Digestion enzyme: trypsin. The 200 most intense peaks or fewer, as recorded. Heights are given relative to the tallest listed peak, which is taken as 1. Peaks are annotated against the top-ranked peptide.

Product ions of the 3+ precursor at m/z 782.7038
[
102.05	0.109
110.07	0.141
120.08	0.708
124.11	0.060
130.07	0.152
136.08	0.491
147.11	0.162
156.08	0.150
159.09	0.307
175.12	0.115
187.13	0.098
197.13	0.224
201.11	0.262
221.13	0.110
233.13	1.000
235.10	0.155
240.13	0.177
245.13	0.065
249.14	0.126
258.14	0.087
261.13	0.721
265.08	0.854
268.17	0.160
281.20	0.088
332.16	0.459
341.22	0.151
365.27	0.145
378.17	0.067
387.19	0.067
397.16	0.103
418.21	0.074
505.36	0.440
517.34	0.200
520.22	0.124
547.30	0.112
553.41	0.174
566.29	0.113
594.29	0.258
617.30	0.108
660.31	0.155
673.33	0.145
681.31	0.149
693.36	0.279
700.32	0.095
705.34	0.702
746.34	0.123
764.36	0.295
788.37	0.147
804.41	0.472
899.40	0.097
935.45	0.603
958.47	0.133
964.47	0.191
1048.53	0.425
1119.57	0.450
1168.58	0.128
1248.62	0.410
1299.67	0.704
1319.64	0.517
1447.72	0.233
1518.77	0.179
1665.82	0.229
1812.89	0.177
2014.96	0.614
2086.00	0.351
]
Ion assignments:
  147.11 y1
  520.22 y4
  705.34 y6
  804.41 y7
  935.45 y8
  1048.53 y9
  1119.57 y10
  1248.62 y11
  1319.64 y12
  1447.72 y13
  1518.77 y14
  1665.82 y15
  1812.89 y16
  964.47 y17++
  2014.96 y18
  2086.00 y19
  261.13 b2
  332.16 b3
  899.40 b8
  258.14 y2-H2O
  387.19 y3-H2O
  197.13 b2-CH4SO
  268.17 b3-CH4SO
  764.36 b7-CH4SO
  233.13 a2
  245.13 internal LM
  418.21 internal FAQA
  120.08 imm. F
ID: M[Oxidation]LASN[Deamidated]FFAQAEALMVGKDEEK (fairly confident, 95%)
Modified residues: oxidation on M1 and deamidation on N5 | Chemical formula: C102H160N24O35S2 | Calculated monoisotopic mass: 2345.0919 Da | Error: -1.0 ppm | Explained intensity: 57% | Measured neutral mass: 2345.090 Da